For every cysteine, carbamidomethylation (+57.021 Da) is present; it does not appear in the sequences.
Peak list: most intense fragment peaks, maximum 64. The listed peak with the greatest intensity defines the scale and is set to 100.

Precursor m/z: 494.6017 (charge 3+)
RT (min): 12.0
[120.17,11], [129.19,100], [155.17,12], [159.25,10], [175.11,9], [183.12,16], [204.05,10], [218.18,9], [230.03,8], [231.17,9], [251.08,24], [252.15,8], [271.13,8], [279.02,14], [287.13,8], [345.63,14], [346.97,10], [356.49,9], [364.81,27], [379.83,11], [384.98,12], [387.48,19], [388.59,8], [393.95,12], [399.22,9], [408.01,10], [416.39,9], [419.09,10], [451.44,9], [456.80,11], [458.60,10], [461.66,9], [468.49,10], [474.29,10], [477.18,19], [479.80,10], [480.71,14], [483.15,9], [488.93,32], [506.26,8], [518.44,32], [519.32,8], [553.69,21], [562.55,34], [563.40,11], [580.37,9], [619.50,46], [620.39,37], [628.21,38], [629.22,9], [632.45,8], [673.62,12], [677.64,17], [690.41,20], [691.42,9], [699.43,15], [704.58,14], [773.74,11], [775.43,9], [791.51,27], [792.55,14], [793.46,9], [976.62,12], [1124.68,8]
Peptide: KVMFGQTATNTKR (99%)
Molecular formula: C63H108N20O19S
Monoisotopic mass: 1480.7820 Da
Precursor error: +0.8 ppm
Intensity explained: 28%
Bond coverage: 9 of 12
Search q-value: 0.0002
Precursor neutral mass: 1480.783 Da
Order not fixed by the main ion series: G5-Q6, N10-K12
Labelled peaks: 619.50 is y5 | 628.21 is y11 2+ | 562.55 is y10 2+ | 518.44 is y4 | 791.51 is y7 | 690.41 is y6 | 677.64 is y12 2+ | 976.62 is y9 | 120.17 is imm. F | 483.15 is b9 2+ | 175.11 is y1 | 231.17 is y6 3+ | 519.32 is y4 M+1 | 506.26 is b4

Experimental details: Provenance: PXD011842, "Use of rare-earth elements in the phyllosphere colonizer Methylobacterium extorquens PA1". This one is from Methylorubrum extorquens PA1. Experimental condition: strain: PA1; material: bacterial cells. Protease for the digest: trypsin. The spectra come from Orbitrap Fusion, and fragmentation was by HCD. Expect fragment mass errors of up to 0.5 m/z.